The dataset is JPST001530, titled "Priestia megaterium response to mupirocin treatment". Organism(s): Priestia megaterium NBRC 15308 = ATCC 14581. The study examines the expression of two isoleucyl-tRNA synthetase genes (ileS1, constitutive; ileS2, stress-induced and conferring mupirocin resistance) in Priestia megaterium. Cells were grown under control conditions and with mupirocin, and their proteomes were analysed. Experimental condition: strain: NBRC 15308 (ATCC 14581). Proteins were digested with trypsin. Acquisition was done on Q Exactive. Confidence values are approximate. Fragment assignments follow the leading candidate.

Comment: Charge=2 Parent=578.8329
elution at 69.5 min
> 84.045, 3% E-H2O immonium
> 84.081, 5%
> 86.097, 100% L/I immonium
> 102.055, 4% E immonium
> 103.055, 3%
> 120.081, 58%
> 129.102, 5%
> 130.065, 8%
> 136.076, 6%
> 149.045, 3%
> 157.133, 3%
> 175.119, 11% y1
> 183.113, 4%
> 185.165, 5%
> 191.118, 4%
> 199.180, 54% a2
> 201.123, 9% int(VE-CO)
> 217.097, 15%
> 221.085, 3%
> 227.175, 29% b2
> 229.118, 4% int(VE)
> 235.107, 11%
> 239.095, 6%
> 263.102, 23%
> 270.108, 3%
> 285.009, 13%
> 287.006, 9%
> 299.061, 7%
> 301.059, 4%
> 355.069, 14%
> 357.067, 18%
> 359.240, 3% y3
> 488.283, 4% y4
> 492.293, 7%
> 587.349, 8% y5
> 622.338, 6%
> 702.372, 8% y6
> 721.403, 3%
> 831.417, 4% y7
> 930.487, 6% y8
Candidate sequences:
* ILVEDVEALR | 0.99
Modifications: none | Elemental formula: C51H89N13O17 | Calculated mass: 1155.6499 Da | Precursor mass error: +1.1 ppm | Backbone bonds with an ion: 7 of 9 | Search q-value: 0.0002 | Protein's organism: Priestia megaterium